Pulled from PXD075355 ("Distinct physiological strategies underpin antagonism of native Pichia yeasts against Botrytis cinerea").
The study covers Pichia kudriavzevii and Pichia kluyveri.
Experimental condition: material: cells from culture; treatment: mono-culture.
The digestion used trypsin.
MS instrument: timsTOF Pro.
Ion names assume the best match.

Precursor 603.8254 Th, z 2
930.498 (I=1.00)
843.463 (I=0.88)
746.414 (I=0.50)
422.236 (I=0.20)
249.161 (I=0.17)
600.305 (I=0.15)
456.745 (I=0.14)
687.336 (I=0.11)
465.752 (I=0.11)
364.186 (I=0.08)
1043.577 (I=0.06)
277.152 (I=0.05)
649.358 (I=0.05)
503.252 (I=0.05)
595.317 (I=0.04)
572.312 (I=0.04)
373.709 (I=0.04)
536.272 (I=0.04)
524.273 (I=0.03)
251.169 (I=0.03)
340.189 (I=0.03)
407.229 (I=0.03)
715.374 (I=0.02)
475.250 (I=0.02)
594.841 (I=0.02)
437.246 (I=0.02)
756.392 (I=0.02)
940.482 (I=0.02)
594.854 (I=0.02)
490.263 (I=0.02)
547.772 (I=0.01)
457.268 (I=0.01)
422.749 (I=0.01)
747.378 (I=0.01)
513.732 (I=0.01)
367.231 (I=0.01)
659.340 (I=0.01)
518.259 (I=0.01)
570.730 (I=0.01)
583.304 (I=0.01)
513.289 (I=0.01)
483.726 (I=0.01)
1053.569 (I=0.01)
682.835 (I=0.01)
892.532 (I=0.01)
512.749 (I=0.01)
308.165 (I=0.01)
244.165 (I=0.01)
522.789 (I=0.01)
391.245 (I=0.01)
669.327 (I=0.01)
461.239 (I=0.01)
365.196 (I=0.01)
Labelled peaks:
244.165	y2
407.229	y3
536.272	y4
649.358	y5
746.414	y6
373.709	y6++
843.463	y7
422.236	y7++
930.498	y8
465.752	y8++
1043.577	y9
277.152	b2
364.186	b3
461.239	b4
518.259	y4-H2O
365.196	y6-NH3++
456.745	y8-H2O++
513.289	y9-H2O++
249.161	a2
595.317	parent-NH3++
340.189	internal PLE
503.252	internal PLEY
600.305	internal PPLEY
Hits:
1. YLSPPLEYPK 99%
Modifications: none
Calculated monoisotopic mass: 1205.6332 Da
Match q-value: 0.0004
Order not shown by the fragments: P9-K10